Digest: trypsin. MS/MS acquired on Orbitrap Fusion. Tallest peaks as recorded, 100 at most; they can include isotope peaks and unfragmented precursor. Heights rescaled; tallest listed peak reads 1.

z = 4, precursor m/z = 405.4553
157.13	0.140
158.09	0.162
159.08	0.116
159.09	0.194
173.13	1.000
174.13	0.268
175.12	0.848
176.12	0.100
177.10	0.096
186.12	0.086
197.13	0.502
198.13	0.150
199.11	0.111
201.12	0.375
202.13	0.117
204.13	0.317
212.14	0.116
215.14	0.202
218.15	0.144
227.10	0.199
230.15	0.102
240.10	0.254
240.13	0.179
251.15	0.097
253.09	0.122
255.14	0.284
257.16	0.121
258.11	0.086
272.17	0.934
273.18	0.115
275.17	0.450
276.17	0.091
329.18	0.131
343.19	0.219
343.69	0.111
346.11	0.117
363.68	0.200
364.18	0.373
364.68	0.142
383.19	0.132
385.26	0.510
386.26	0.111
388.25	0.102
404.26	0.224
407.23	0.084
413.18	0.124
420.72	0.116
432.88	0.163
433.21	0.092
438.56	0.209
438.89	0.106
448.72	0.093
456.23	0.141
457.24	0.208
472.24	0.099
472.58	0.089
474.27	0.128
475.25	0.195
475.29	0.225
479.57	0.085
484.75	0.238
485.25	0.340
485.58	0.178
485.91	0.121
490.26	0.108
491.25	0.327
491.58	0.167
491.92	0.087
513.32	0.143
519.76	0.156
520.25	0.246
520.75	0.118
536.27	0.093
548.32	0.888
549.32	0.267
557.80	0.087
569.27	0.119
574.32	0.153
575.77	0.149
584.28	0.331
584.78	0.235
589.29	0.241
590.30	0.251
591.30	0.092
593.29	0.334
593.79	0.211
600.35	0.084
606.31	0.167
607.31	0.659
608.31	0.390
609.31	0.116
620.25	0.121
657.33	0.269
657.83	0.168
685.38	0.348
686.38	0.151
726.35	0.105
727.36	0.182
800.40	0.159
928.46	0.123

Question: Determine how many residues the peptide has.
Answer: A total of 13 residues.

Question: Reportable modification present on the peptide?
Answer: None to report.

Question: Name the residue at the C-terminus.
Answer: R, arginine.

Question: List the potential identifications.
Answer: FGTKEQQDHYLPR (near certain)

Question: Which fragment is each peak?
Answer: [(175.12, "y1 +R"), (272.17, "y2 +P"), (385.26, "y3 +L"), (548.32, "y4 +Y"), (685.38, "y5 +H"), (343.19, "y5^2"), (800.40, "y6 +D"), (928.46, "y7 +Q"), (593.29, "y9^2 +EQ"), (657.33, "y10^2 +K"), (438.56, "y10^3"), (472.24, "y11^3 +T"), (491.25, "y12^3 +G"), (158.09, "y1-NH3"), (255.14, "y2-NH3"), (456.23, "y7-NH3^2"), (519.76, "y8-H2O^2"), (520.25, "y8-NH3^2"), (584.28, "y9-H2O^2"), (727.36, "y12-H2O^2"), (177.10, "a2"), (176.12, "y1 13C"), (273.18, "y2 13C"), (343.69, "y5^2 13C"), (386.26, "y3 13C"), (438.89, "y10^3 13C"), (472.58, "y11^3 13C"), (491.58, "y12^3 13C"), (491.92, "y12^3 13C2"), (520.75, "y8-NH3^2 13C"), (549.32, "y4 13C"), (584.78, "y9-H2O^2 13C"), (593.79, "y9^2 13C"), (657.83, "y10^2 13C"), (686.38, "y5 13C")]